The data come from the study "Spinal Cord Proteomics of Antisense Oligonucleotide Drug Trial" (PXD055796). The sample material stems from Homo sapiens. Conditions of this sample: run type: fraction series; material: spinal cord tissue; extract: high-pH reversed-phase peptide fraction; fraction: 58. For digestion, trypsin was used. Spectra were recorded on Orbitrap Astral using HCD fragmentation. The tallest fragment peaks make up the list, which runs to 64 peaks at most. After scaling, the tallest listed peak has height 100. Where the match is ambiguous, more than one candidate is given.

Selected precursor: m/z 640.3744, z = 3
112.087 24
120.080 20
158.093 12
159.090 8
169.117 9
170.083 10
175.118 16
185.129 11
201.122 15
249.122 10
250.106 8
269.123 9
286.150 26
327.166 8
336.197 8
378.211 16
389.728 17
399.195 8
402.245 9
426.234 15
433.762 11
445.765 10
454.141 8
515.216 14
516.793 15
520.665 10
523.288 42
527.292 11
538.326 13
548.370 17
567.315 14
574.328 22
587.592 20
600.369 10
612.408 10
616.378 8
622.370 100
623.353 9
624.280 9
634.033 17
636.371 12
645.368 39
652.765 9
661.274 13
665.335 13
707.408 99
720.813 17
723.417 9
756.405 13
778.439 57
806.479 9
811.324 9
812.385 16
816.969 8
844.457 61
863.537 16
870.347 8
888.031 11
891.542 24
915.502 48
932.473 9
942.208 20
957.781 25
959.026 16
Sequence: [TMTpro]-SMLAALIAAQATALNR
Certainty: secure, 99%
Also possible: none found
Elemental formula: C77[13C]7H148N22[15N]2O24S; Intensity explained: 43%; Cleavages seen: 11 of 15; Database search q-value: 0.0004; Protein match: Ribonucleoprotein PTB-binding 1 (RAVER1, Q8IY67); Measured neutral mass: 1918.101 Da; Residues the ladder does not order: S1-M2, A9-Q10, T12-A13, L14-N15
Fragment assignments: y1+ 175.12, y3+ 402.25, y5+ 574.33, y6+ 645.37, y8+ 844.46, y9+ 915.50, b2+ 523.29, b3+ 636.37, b4+ 707.41, b5+ 778.44, b6+ 891.54, y1-NH3+ 158.09, y7-NH3+ 756.41, y7-H2O++ 378.21, a6+ 863.54, R-NH3 immonium 112.09